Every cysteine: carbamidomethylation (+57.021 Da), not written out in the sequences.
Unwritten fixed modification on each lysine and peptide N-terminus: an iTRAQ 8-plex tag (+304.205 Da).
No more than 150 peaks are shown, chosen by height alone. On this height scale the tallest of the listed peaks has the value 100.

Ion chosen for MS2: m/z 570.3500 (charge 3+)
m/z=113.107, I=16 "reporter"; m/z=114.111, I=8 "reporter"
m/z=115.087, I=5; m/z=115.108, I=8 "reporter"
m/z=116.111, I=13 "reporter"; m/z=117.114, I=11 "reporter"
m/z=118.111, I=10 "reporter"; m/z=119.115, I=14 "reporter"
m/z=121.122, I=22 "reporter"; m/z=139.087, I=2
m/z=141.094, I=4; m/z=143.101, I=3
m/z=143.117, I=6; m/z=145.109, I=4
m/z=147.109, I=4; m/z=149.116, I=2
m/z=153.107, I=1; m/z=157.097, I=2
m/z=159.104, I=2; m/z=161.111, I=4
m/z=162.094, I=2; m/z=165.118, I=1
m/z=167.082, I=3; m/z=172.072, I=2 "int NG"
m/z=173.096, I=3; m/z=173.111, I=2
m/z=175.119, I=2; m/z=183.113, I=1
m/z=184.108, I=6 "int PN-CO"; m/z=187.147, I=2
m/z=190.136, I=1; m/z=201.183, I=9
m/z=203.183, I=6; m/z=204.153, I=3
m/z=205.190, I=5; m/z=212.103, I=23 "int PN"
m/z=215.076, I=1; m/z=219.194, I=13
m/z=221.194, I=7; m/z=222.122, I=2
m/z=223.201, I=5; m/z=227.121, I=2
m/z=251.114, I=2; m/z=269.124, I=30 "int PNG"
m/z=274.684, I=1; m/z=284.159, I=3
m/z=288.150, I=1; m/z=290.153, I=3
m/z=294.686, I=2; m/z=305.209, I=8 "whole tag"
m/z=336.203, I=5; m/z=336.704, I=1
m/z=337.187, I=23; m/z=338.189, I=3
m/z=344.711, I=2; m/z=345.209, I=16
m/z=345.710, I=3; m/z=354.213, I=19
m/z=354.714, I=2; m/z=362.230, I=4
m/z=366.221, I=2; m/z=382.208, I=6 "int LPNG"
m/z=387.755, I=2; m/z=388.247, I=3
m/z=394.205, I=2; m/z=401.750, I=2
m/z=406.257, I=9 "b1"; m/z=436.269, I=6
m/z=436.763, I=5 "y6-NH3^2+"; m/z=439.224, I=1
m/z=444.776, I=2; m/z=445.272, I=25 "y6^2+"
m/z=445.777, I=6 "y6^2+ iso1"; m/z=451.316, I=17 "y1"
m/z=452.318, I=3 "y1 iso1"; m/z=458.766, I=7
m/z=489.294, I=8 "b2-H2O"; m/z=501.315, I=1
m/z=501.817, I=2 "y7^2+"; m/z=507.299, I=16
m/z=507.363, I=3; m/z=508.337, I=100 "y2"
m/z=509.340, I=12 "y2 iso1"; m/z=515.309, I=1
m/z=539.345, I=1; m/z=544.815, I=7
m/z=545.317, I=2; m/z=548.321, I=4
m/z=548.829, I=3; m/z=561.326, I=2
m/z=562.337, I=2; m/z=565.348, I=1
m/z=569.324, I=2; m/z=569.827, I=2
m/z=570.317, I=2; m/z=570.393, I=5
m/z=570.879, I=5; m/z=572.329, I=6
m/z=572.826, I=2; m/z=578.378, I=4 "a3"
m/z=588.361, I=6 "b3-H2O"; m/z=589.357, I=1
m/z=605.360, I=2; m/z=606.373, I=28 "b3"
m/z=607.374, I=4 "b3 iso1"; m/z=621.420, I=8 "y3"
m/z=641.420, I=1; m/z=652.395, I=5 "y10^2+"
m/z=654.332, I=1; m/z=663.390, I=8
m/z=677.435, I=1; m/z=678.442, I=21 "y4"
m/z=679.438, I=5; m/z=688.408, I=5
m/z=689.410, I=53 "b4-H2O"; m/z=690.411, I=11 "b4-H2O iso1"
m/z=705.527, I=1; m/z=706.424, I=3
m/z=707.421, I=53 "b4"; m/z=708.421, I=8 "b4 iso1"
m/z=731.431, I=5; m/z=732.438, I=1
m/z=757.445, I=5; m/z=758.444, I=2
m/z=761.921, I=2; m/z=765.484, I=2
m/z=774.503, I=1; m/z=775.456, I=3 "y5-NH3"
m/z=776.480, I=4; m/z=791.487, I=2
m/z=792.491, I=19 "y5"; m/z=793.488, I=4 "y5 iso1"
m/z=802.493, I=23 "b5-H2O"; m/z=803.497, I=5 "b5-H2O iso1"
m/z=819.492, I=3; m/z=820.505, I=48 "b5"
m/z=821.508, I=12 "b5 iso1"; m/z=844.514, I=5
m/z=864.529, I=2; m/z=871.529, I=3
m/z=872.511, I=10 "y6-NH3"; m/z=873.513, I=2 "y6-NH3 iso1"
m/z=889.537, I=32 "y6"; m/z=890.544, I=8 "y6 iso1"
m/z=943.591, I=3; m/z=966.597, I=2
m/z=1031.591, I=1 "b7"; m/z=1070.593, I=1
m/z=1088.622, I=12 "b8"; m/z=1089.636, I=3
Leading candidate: TTVTLPNGIGK 0.99
Molecular formula: C62[13C]14H133N19[15N]2O22; Monoisotopic mass: 1708.0344 Da; Intensity explained: 67%; Backbone bonds with an ion: 9 of 10; Protein match: Large ribosomal subunit protein uL1c (rpl1, A0T0C1); Species: Phaeodactylum tricornutum; Precursor neutral mass: 1708.028 Da

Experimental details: The sample under study is from Phaeodactylum tricornutum. Sample conditions: material: cells. The protease here was trypsin. The measurements were made on LTQ Orbitrap Velos.